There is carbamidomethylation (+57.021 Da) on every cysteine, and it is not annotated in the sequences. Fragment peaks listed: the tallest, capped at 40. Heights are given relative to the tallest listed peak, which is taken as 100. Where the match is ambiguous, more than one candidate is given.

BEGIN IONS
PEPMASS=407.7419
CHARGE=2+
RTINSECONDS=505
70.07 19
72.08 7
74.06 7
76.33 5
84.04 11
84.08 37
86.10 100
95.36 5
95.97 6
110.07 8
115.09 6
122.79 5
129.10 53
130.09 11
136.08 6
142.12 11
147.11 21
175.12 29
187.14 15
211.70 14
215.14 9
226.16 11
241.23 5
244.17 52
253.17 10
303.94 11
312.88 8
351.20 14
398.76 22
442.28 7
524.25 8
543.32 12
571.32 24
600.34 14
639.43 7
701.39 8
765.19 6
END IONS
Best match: LTAREPK 0.99
Chemical formula: C35H63N11O11
Calculated mass: 813.4709 Da
Error: -2.0 ppm
Bonds covered: 5 of 6
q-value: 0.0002
From protein: Titin (Ttn, A2ASS6)
Protein positions: 7150-7156
Species: Mus musculus
Neutral mass: 813.469 Da
Annotated peaks:
* 70.07 = immonium P
* 74.06 = immonium T
* 84.04 = immonium E-H2O
* 84.08 = immonium K-NH3
* 86.10 = immonium L/I
* 129.10 = y1-H2O
* 130.09 = y1-NH3
* 147.11 = y1
* 187.14 = a2
* 215.14 = b2
* 226.16 = y2-H2O
* 244.17 = y2
* 351.20 = y6(2+)
* 442.28 = b4
* 543.32 = a5
* 571.32 = b5
* 600.34 = y5
* 701.39 = y6

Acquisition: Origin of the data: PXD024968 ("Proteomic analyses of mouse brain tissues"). The analysed material came from Mus musculus. The study examines brain proteome changes in a creatine transporter (Slc6a8) knockout mouse model of creatine transporter deficiency and the effect of intranasal dodecyl creatine ester treatment. Label-free proteomics was done on cortex, hippocampus, cerebellum, brain stem and muscle from wild-type, vehicle-treated knockout and treated knockout mice (8 per group). This run set holds vehicle-treated knockout and wild-type mice. Digestion protease: trypsin. MS instrument: Q Exactive HF | fragmentation: HCD.